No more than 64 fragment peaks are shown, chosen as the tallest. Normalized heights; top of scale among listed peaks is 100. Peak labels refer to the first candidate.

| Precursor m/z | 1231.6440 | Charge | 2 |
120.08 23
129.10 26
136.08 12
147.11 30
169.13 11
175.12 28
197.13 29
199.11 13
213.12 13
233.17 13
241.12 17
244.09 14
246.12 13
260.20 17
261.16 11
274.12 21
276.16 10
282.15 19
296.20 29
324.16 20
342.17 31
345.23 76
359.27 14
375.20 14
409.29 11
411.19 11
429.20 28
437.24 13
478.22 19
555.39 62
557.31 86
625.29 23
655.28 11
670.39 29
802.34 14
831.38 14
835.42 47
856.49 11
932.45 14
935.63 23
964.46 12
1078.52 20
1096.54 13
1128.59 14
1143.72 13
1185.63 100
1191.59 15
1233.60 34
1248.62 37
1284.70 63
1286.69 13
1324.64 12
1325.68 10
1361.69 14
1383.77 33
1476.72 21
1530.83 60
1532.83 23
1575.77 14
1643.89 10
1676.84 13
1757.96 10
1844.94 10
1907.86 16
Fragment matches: 175.12 -> y1, 345.23 -> y3, 557.31 -> y5, 670.39 -> y6, 856.49 -> y8, 1128.59 -> y11, 1185.63 -> y12, 1284.70 -> y13, 1383.77 -> y14, 1530.83 -> y15, 1757.96 -> y17, 261.16 -> b2, 375.20 -> b3, 932.45 -> b8, 802.34 -> b7-NH3, 233.17 -> a2, 244.09 -> NE internal, 120.08 -> immonium F
Candidate peptides: {"FINENSNIFVVGGSQSVLPDGLR": "confident"}
Modified residues: none | Molecular formula: C109H172N30O35 | Theoretical neutral mass: 2461.2601 Da | Explained intensity: 41% | From protein: Dolichyl-diphosphooligosaccharide--protein glycosyltransferase subunit WBP1 (WBP1, A0A1D8PF22) | Species: Candida albicans | Stretches of unproven order: F1-I2, E4-S6, N7-I8, G13-Q15, S16-V17, P19-D20, G21-L22

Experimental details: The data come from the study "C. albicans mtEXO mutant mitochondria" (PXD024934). The biological source of the sample is Candida albicans. The digest was prepared with trypsin. Fragmentation by HCD; spectra measured on LTQ Orbitrap Elite.